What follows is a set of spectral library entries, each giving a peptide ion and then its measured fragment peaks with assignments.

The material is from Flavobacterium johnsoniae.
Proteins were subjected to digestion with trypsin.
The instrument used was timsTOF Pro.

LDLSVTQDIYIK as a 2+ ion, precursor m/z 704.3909
[229.119,51] b2; [248.161,215]; [315.162,50]; [316.172,42];
[338.198,43]; [338.210,66]; [342.197,74] b3; [360.182,80];
[361.245,123]; [383.228,43]; [384.239,52]; [397.204,53];
[411.218,186] b4-18; [415.221,83] internal DLSV; [423.259,48] y3; [424.263,73];
[429.241,63] b4; [434.242,80]; [438.235,58]; [444.223,53];
[462.238,80]; [472.241,42]; [477.154,51]; [483.279,91];
[490.287,43]; [491.220,44]; [499.265,51]; [500.306,74] a5;
[510.295,170] b5-18; [524.811,54]; [528.300,43] b5; [530.325,45];
[538.360,65]; [563.803,74]; [581.323,56] y10-18^2; [590.338,51] y10^2;
[591.283,104]; [598.826,97]; [607.381,177]; [619.329,50];
[630.337,47]; [706.343,76]; [779.431,216] y6; [782.451,43];
[786.425,48]; [808.380,44]; [820.495,148]; [880.481,999] y7;
[902.458,44]; [921.476,50]; [929.535,124]; [948.557,186];
[950.586,58]; [979.546,234] y8; [980.517,56]; [986.202,48];
[989.099,70]; [1066.555,73]; [1066.579,189] y9; [1112.565,48];
[1162.660,43]; [1176.672,59]; [1180.669,87]; [1409.767,235]
Confidence: 0.99

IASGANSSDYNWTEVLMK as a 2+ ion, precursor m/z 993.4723
[242.149,26]; [278.148,21]; [279.152,23]; [297.119,14];
[301.189,29]; [314.151,22]; [329.174,14]; [341.186,36];
[356.153,22]; [372.223,17] a5; [400.215,48] b5; [419.251,14];
[425.180,15]; [456.210,25]; [470.206,15]; [485.268,19];
[490.305,28] y4; [490.319,17]; [497.240,19] b6-17; [515.257,24];
[524.246,26]; [542.280,21]; [549.194,19]; [564.307,20];
[579.244,18]; [583.287,20] b7-18; [594.338,13]; [601.299,16] b7;
[619.349,16] y5; [620.346,23]; [670.318,19] b8-18; [671.306,29] b8-17;
[718.248,17]; [720.389,36] y6; [768.302,20]; [782.287,22];
[795.349,30]; [798.867,45]; [800.928,14]; [804.346,21];
[834.388,13]; [903.395,41]; [907.496,23]; [928.917,23];
[937.426,17]; [949.425,15]; [976.445,31]; [978.396,18];
[987.466,23]; [1020.511,31] y8; [1022.458,16]; [1045.411,16];
[1183.576,27] y9; [1184.578,32] y9 13C; [1246.492,29]; [1299.632,15];
[1385.660,19] y11; [1472.671,17] y12; [1473.625,14]; [1658.774,18];
[1801.798,98] y16; [1950.911,56]; [1967.920,153]; [1985.931,999] precursor
Confidence: 0.99